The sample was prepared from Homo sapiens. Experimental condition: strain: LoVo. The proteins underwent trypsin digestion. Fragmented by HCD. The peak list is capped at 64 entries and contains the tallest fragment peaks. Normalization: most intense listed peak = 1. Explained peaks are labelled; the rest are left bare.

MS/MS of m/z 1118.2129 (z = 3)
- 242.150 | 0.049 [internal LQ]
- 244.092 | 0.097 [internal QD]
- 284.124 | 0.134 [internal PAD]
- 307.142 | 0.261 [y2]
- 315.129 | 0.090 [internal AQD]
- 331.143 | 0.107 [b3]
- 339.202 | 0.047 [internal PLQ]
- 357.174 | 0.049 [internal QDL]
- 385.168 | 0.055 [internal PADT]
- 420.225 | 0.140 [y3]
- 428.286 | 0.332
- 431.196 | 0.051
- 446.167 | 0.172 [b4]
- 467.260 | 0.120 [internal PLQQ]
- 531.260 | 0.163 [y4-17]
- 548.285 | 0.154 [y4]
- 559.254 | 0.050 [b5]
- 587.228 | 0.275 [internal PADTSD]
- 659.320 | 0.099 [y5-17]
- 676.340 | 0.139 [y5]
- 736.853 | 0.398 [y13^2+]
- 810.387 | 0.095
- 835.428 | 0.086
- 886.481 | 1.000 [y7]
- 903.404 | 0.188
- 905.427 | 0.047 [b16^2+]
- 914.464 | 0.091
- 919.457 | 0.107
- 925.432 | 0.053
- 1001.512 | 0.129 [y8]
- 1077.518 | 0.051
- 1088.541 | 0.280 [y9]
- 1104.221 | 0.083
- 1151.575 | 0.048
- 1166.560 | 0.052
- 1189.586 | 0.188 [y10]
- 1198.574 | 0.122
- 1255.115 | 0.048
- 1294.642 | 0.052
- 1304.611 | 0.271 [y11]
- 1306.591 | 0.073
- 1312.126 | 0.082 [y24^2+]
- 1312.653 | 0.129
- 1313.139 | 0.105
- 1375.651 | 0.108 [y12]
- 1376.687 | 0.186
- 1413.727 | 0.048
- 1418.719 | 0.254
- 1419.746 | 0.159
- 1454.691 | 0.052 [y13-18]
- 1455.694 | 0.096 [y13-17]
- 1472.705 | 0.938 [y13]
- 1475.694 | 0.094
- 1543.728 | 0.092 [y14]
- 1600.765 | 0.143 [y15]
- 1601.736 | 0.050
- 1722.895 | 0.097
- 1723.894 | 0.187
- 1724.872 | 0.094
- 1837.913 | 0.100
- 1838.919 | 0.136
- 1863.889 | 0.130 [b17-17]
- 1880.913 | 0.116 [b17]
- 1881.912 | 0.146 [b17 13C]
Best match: MAQDLK(carb)DIIEHLNTSGAPADTSDPLQQIC(cam)K, probability 99%
Modified residues: carbamylation on K6 and carbamidomethylation on C29
Elemental formula: C140H230N40O51S2
Monoisotopic mass: 3351.6075 Da
Precursor mass error: +2.8 ppm
Backbone bonds with an ion: 17 of 29
Protein: Nuclear pore glycoprotein p62 (NUP62, P37198)
Position in protein: 447-476
Neutral mass: 3351.617 Da
Order not shown by the fragments: M1-Q3, D7-S15, P24-L25, C29-K30